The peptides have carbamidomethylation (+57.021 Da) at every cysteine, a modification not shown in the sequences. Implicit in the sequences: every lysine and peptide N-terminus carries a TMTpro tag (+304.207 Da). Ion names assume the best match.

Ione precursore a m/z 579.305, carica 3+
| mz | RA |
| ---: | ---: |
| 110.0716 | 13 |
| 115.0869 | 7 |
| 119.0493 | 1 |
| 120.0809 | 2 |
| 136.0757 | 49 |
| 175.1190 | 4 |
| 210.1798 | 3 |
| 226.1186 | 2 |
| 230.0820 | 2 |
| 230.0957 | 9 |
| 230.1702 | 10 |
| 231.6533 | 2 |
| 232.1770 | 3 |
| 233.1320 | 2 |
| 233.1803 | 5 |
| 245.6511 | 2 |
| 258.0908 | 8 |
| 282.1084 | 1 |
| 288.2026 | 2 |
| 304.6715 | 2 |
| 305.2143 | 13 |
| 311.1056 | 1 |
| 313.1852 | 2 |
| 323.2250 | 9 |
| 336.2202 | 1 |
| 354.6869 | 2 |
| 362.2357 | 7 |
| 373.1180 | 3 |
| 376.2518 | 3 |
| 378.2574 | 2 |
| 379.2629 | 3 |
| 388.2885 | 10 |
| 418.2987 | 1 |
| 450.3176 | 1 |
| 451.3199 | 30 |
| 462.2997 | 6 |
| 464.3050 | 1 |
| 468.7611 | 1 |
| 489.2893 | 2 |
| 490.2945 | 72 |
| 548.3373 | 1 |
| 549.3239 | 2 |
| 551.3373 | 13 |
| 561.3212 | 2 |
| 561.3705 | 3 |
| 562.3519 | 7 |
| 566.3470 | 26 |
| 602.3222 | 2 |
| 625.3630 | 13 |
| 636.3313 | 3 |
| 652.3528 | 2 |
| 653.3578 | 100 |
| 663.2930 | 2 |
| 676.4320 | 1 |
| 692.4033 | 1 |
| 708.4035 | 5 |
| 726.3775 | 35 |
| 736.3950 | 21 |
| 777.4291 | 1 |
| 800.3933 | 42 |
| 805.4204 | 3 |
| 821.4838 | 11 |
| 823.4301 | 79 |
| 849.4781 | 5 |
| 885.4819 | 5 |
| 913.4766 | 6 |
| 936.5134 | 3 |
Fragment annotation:
451.32,y1+
566.35,y2+
726.38,y3+
823.43,y4+
936.51,y5+
468.76,y5++
362.24,b1+
490.29,b2+
653.36,b3+
800.39,b4+
913.48,b5+
548.34,y2-H2O+
549.32,y2-NH3+
354.69,y3-H2O++
805.42,y4-H2O+
636.33,b3-NH3+
736.40,b4-CH4SO+
849.48,b5-CH4SO+
462.30,a2+
625.36,a3+
885.48,a5+
230.10,internal PC-CO
258.09,internal PC
311.11,internal YM(ox)
373.12,internal PCD
136.08,imm. Y
305.21,whole tag
Interpretation: GQYM(ox)LPCDK (99%)
Formula: C63[13C]14H124N14[15N]4O22S2
Intensity explained: 79%
Source protein: Cathepsin D (CTSD, A0A9F2WB21)
Organism: Python bivittatus
Observed mass: 1734.893 Da

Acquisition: Source organism: Python bivittatus. Sample details: material: heart ventricle tissue; mixed: pooled feeding timepoints (TMT multiplex). Proteolysis: trypsin. Measured on Q Exactive HF-X. The software merged each recognised isotope cluster into one peak at charge 1.